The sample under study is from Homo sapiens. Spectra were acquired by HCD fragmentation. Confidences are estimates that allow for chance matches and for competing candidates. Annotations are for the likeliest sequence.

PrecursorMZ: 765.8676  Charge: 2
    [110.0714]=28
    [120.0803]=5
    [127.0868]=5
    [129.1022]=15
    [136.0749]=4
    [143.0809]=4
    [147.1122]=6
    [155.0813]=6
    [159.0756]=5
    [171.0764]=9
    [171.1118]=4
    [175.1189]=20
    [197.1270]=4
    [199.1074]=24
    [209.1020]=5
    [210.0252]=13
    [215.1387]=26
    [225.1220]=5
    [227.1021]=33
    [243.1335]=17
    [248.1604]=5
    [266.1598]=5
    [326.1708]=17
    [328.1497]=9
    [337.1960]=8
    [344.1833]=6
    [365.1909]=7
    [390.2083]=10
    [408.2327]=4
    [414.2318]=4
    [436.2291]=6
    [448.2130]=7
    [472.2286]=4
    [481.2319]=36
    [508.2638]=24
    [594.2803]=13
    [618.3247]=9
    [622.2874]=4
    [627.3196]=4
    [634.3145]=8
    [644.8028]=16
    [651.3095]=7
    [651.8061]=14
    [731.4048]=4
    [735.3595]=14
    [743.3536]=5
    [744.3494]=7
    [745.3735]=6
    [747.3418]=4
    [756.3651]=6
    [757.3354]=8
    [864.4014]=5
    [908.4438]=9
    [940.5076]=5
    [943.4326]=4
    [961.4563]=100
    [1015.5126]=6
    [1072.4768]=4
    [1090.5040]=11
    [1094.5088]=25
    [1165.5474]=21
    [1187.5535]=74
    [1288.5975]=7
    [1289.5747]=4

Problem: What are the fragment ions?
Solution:
m/z 175.1189: y1 +R
m/z 448.2130: y4 +TGD
m/z 634.3145: y6 +SV
m/z 735.3595: y7 +T
m/z 864.4014: y8 +E
m/z 961.4563: y9 +P
m/z 481.2319: y9²⁺
m/z 1090.5040: y10 +E
m/z 1187.5535: y11 +P
m/z 594.2803: y11²⁺
m/z 1288.5975: y12 +T
m/z 644.8028: y12²⁺
m/z 243.1335: b2 +EI
m/z 344.1833: b3 +T
m/z 472.2286: y9-H2O²⁺
m/z 1072.4768: y10-H2O
m/z 225.1220: b2-H2O
m/z 326.1708: b3-H2O
m/z 215.1387: a2
m/z 159.0756: internal TG
m/z 171.1118: internal TP-CO
m/z 199.1074: internal TP
m/z 227.1021: internal PE
m/z 328.1497: internal TPE

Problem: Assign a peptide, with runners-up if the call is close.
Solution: EITPEPETSVTGDR [99%]

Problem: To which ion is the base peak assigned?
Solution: At m/z 961.4563 the ion is y9, which denotes the last 9 residues (PETSVTGDR), charge 1+.

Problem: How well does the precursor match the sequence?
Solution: Using the theoretical m/z of 765.8677, one obtains an error of -0.2 ppm.

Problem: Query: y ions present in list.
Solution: y1, y4, y6, y7, y8, y9, y10, y11 and y12.